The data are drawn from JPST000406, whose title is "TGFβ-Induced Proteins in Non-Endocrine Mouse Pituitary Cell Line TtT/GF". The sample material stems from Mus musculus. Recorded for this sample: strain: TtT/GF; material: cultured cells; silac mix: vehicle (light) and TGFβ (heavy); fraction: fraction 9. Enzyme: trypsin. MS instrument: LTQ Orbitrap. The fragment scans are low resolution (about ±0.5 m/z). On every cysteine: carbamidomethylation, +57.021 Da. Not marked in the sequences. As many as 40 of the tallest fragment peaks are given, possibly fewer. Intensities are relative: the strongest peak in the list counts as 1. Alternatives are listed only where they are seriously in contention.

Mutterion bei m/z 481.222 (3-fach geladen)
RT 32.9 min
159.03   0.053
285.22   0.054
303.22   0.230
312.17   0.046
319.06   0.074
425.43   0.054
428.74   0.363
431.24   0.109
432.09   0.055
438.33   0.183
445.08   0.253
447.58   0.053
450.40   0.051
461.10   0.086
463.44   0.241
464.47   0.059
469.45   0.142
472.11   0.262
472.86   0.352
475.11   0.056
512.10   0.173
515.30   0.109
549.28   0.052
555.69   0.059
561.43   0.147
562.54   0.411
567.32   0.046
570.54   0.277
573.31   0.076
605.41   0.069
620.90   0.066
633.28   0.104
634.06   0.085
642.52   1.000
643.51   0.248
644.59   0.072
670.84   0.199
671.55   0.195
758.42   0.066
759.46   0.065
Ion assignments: 303.22 y2 | 515.30 y4 | 438.33 y7 2+ | 512.10 y8 2+ | 562.54 y9 2+ | 642.52 y10 2+ | 428.74 y10 3+ | 670.84 y11 2+ | 159.03 b2 | 319.06 b3 | 567.32 b5 | 570.54 b10 2+ | 285.22 y2-H2O | 549.28 b5-H2O | 561.43 b10-H2O 2+
Assignment: TGCTFPEK(+6.02)PDFH [0.99]
Molecular formula: C58[13C]6H90N16O20S
Theoretical neutral mass: 1440.6439 Da
Matched intensity: 54%
From protein: Adenosine kinase (Adk, P55264)
Location: 350-361
Species: Mus musculus
Precursor neutral mass: 1440.644 Da
Order not shown by the fragments: P6-K8, P9-D10, F11-H12